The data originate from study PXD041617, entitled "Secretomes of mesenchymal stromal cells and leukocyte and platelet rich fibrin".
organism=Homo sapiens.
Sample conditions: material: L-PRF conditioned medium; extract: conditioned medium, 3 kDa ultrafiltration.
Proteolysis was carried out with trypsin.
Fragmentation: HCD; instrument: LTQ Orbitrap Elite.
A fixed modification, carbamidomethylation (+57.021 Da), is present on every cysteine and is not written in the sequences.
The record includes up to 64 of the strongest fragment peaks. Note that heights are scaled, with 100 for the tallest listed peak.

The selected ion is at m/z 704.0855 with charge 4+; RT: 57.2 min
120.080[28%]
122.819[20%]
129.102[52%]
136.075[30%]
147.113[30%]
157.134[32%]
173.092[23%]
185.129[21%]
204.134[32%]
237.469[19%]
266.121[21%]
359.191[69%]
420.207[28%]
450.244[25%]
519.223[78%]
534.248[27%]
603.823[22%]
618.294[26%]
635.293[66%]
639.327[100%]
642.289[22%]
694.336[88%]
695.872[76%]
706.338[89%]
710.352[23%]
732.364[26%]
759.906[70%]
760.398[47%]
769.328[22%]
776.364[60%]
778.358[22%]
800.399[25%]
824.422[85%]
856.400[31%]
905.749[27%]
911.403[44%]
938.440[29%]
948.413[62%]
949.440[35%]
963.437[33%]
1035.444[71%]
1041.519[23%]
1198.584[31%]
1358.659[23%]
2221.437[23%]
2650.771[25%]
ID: ALHQTESPSRGLIQEMSGDASVCPDK (very strong, 99%)
Modifications: only the fixed ones
Elemental formula: C115H189N35O43S2
Calculated mass: 2812.3120 Da
Mass error: +0.3 ppm
Share of listed intensity explained: 46%
Protein match: Semaphorin-4D (SEMA4D, Q92854)
Location: 531-556
Observed mass: 2812.313 Da
Order not shown by the fragments: A1-L2, H3-Q4, T5-L12, G18-D19, A20-S21, P24-D25
Peak labels:
ion	m/z
y1-H2O	129.102
y1	147.113
a2	157.134
b2	185.129
y3	359.191
b4	450.244
y4	519.223
y5	618.294
b12²⁺	639.327
b13²⁺	695.872
b14²⁺	759.906
y7	776.364
b15²⁺	824.422
y9	948.413
y10	1035.444